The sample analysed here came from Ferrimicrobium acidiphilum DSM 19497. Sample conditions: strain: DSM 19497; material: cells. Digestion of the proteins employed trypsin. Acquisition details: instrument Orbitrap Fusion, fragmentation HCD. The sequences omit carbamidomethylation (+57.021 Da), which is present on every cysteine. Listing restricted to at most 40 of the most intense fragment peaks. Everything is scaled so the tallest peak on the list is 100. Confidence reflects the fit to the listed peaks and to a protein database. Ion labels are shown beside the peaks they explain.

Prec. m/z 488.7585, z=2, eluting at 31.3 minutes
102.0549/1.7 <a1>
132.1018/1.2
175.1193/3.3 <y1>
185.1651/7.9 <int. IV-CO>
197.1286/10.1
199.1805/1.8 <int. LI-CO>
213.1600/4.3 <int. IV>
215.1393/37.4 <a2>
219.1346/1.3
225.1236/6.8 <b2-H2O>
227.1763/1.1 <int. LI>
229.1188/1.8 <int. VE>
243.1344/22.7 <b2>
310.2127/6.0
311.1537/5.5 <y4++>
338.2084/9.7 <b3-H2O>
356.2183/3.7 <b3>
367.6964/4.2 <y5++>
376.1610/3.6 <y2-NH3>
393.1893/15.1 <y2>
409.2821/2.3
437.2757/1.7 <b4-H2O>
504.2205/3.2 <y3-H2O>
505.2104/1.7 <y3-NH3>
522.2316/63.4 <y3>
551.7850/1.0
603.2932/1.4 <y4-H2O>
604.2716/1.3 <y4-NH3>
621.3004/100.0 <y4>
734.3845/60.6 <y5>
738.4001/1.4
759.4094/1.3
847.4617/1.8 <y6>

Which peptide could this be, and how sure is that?
1. ELIVEW[+31.9898]R (90%)

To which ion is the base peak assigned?
m/z 621.3004 is assigned as y4, that is, the last 4 residues (VEWR), charge 1+.